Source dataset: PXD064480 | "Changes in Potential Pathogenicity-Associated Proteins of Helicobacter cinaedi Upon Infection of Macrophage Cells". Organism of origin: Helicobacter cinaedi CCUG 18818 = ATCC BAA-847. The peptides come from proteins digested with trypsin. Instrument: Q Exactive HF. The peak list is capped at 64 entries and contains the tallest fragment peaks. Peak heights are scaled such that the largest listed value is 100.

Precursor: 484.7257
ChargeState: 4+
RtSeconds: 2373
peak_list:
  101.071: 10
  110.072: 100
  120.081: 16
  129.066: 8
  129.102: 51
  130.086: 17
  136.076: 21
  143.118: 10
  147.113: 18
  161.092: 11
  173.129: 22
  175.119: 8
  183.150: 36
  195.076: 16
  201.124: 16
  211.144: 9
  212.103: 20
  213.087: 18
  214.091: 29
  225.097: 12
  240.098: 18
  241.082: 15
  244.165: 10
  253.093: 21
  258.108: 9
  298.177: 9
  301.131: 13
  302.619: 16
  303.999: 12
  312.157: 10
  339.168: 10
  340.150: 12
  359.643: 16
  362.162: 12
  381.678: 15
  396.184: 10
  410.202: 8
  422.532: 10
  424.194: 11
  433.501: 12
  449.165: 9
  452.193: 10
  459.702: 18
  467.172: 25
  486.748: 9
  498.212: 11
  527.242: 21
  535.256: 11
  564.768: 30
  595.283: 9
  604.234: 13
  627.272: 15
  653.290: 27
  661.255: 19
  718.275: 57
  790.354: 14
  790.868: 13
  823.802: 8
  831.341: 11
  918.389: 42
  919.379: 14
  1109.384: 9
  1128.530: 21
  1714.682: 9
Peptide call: QEVAQDHPISLGGHC[+57.0215]C[+57.0215]K
Confidence in the match: 0.99
PTMs: carbamidomethylation on C15 and carbamidomethylation on C16
Calculated monoisotopic mass: 1934.8727 Da
Mass error: +0.5 ppm
From protein: 4Fe-4S Mo/W bis-MGD-type domain-containing protein (HCBAA847_0623, A0AAI8MLF7)
Residues: 81-97
Organism: Helicobacter cinaedi
Order taken from the database: Q1-E2, A4-D6, P8-I9, S10-L11
Annotated peaks: y1 147.113, y3 467.172, y4 604.234, y4²⁺ 302.619, y5 661.255, y6 718.275, y6²⁺ 359.643, y6³⁺ 240.098, y8 918.389, y8²⁺ 459.702, y10 1128.530, y10²⁺ 564.768, y11³⁺ 422.532, y14²⁺ 790.354, y14³⁺ 527.242, b2 258.108, y1-H2O 129.102, y1-NH3 130.086, y3-H2O 449.165, b2-NH3 241.082, b3-H2O 339.168, b3-NH3 340.150, b4-H2O 410.202, b6-H2O 653.290, a1 101.071, int IS-CO 173.129, int PI-CO 183.150, int IS 201.124, int PI 211.144, int DH-CO 225.097, int DH 253.093, int PIS 298.177, imm. H 110.072